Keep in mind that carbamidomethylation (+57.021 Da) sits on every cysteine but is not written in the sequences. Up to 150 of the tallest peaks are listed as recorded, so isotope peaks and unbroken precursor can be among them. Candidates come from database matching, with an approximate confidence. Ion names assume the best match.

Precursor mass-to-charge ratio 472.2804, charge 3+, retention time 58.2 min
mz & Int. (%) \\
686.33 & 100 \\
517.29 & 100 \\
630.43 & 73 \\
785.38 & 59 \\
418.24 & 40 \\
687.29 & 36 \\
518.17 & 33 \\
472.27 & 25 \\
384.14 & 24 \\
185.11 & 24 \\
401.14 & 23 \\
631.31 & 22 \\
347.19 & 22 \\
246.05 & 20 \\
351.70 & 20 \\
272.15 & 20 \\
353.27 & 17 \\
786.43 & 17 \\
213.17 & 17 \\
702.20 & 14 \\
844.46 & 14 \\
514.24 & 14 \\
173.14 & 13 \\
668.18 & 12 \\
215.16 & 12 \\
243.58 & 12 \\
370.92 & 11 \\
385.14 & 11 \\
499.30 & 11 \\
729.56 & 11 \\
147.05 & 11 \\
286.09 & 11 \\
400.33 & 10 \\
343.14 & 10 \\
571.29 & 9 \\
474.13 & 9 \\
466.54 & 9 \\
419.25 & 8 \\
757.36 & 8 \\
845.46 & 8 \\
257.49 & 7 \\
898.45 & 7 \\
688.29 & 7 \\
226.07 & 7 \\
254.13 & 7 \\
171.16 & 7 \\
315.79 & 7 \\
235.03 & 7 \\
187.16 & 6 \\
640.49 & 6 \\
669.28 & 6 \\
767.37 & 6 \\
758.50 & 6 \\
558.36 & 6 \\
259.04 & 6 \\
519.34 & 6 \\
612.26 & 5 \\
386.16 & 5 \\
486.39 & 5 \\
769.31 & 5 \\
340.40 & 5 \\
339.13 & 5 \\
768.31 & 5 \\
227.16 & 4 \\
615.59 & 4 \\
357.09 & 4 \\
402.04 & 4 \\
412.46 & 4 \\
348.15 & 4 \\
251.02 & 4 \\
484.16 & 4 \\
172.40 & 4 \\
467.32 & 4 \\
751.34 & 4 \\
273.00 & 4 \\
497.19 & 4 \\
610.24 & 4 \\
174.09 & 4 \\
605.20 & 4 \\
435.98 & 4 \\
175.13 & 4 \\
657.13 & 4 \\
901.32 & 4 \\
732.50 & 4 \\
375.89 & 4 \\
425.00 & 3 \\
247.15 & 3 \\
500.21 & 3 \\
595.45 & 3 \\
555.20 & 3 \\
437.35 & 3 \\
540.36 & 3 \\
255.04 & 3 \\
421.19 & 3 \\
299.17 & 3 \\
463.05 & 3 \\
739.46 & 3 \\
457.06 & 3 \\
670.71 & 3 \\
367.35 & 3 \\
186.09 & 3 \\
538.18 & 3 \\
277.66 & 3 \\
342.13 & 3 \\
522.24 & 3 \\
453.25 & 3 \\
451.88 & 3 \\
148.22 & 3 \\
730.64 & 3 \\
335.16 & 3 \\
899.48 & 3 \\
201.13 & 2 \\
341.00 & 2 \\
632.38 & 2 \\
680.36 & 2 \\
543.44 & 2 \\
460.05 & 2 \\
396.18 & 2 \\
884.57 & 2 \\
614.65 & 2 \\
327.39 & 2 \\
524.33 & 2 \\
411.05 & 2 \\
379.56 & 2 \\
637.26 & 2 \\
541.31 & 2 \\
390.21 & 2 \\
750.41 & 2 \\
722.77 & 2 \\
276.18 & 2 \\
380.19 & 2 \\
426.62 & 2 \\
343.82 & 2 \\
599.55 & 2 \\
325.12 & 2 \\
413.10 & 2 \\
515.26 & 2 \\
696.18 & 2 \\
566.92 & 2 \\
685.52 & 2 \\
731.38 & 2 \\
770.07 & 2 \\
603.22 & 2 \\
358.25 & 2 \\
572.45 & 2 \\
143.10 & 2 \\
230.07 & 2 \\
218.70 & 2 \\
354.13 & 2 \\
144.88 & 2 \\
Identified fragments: 147.05: y1, 246.05: y2, 347.19: y3, 418.24: y4, 517.29: y5, 630.43: y6, 729.56: y7, 844.46: y8, 230.07: b2, 401.14: b4, 514.24: b5, 571.29: b6, 286.09: b6 2+, 686.33: b7, 785.38: b8, 898.45: b9, 213.17: b2-NH3, 384.14: b4-NH3 or b8-H2O 2+, 466.54: prec-H2O 3+, 402.04: b4 isotope, 419.25: y4 isotope, 515.26: b5 isotope, 518.17: y5 isotope, 572.45: b6 isotope, 631.31: y6 isotope, 687.29: b7 isotope, 730.64: y7 isotope, 786.43: b8 isotope, 845.46: y8 isotope, 899.48: b9 isotope
First choice: KTGNIGDVIVATVK
Confidence: 99%
Calculated mass: 1413.8191 Da
Explained intensity: 54%
Backbone bonds with an ion: 11 of 13
From protein: Large ribosomal subunit protein uL14 (rplN, D6GQ62)
Position in protein: 31-44
Species: Filifactor alocis
Neutral mass: 1413.819 Da
Residues the ladder does not order: K1-T2, G3-N4

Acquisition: Sample species: Filifactor alocis. Sample details: material: cells; medium: fastidious anaerobe agar; time: 3 days; extract: tryptic digest (PreOmics iST). Protease for the digest: trypsin. Spectra were recorded on Orbitrap Fusion using HCD fragmentation. Fragment m/z values are accurate only to about 0.5.